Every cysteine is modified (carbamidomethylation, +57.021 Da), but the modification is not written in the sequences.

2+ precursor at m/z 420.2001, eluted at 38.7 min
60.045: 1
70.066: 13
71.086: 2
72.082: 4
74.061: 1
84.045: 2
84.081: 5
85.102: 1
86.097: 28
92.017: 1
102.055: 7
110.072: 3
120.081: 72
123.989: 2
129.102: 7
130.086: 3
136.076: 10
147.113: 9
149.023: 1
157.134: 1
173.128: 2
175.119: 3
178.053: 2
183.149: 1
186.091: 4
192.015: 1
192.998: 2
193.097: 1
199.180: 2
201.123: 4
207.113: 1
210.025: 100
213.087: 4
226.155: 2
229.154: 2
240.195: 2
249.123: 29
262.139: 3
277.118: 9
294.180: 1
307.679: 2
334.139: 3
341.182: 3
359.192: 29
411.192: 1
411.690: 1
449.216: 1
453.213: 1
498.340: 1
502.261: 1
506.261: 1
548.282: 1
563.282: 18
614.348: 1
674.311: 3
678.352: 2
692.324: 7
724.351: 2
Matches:
- FEGFPDK	99%
Share of listed intensity explained: 53%
Source protein: Protein S100-A4 (S100A4, P26447)
Location: 90-96
Taxon: Homo sapiens
Measured neutral mass: 838.386 Da
Specificity: one end was not made by the enzyme
Identified fragments: immonium P 70.066; immonium E-H2O 84.045; immonium K-NH3 84.081; immonium E 102.055; immonium F 120.081; y1-H2O 129.102; y1-NH3 130.086; y1 147.113; int(PD) 213.087; a2 249.123; y2 262.139; b2 277.118; b3 334.139; y3-H2O 341.182; y3 359.192; p-H2O++ 411.192; p-NH3++ 411.690; y4 506.261; y5 563.282; y6-H2O 674.311; y6 692.324

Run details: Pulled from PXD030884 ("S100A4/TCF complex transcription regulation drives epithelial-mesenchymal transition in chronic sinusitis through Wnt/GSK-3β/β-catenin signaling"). The sample is from Homo sapiens. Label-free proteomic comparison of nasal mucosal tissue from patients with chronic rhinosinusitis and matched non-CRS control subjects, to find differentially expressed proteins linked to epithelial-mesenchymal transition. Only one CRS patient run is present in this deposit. Sample details: material: nasal mucosa tissue; clinical group: chronic rhinosinusitis. Protease for the digest: trypsin. MS2 spectra: HCD, acquired on Q Exactive HF.